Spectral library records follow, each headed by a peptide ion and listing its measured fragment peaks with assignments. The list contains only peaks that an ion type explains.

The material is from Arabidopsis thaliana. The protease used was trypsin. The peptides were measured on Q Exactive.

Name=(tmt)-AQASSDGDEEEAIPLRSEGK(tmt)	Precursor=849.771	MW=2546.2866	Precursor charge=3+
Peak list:
1. 230.170,100 intact tag
2. 273.212,10 a1
3. 301.207,12 b1
4. 376.276,37 y1
5. 429.266,15 b2
6. 433.297,4 y2
7. 500.302,4 b3
8. 587.336,4 b4
9. 649.373,10 y4
10. 789.398,9 b6
11. 961.441,8 b8
12. 998.588,9 y7-NH3
13. 1015.611,9 y7
14. 1090.484,4 b9
15. 1348.576,3 b11
Estimated confidence: 99%